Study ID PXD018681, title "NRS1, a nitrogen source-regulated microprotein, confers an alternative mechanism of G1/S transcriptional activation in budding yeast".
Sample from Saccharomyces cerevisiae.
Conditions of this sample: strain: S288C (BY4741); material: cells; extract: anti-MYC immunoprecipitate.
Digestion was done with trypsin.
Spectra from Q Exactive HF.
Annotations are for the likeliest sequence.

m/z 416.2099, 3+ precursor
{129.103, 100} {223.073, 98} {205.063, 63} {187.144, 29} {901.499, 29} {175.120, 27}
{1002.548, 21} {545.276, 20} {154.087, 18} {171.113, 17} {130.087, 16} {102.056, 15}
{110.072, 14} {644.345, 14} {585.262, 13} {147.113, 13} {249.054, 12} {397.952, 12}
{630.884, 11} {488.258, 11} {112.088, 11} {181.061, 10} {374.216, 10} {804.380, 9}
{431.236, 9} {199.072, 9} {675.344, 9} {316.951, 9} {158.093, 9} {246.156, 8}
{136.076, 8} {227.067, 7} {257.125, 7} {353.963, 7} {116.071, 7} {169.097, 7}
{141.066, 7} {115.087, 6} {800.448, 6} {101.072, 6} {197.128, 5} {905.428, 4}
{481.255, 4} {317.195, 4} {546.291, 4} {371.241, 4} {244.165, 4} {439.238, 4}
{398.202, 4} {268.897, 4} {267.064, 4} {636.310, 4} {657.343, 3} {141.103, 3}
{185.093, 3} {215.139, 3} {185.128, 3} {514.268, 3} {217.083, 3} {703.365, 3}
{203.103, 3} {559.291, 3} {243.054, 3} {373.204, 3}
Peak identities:
m/z 102.056: a1+
m/z 112.088: immonium R-NH3
m/z 158.093: y1-NH3+
m/z 175.120: y1+
m/z 217.083: a2+
m/z 227.067: b2-H2O+
m/z 246.156: y2+
m/z 257.125: int(GGAA)
m/z 317.195: y3+
m/z 374.216: y4+
m/z 431.236: y5+
m/z 488.258: y6+
m/z 545.276: y7+
m/z 559.291: y12++
m/z 585.262: b5-H2O+
m/z 644.345: y8+
m/z 800.448: y9+
m/z 901.499: y10+
m/z 1002.548: y11+
Candidate: EDTTRVGGGGAAR [99%]
Modifications: none
Error: +1.4 ppm
Intensity explained: 28%
Backbone bonds with an ion: 12 of 12
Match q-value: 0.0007
Precursor neutral mass: 1245.608 Da